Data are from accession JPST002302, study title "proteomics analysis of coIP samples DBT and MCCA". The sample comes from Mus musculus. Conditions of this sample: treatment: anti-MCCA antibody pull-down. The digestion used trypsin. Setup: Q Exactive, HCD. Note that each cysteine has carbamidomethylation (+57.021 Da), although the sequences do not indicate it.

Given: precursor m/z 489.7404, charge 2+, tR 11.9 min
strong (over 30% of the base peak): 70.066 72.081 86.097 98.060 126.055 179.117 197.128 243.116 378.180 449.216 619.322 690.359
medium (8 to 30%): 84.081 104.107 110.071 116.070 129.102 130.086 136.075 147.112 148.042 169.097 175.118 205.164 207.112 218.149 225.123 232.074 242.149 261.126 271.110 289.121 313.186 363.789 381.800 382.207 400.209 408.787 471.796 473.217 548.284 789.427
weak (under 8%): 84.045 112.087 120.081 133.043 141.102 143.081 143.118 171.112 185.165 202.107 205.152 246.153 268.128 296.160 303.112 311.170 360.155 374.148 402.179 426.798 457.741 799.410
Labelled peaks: 147.112 y1 +K; 218.149 y2 +A; 378.180 y3 +C; 449.216 y4 +A; 548.284 y5 +V; 619.322 y6 +A; 690.359 y7 +A; 789.427 y8 +V; 289.121 b2 +[Acetyl]-M[Oxidation]V; 360.155 b3 +A; 129.102 y1-H2O; 130.086 y1-NH3; 225.123 b2-CH4SO; 271.110 b2-H2O; 296.160 b3-CH4SO; 261.126 a2; 457.741 precursor-CH4SO(2+); 242.149 internal-VAA; 303.112 internal-ACA; 313.186 internal-AAVA; 402.179 internal-AVAC; 72.081 Imm-V; 84.081 Imm-K-NH3; 133.043 Imm-C(cam)
Peptide: [Acetyl]-M[Oxidation]VAAVACAK (prob. 90%)
Modified residues: acetylation on the N-terminus and oxidation on M1
Formula: C40H71N11O13S2
Cleavages seen: 8 of 8
Observed mass: 977.466 Da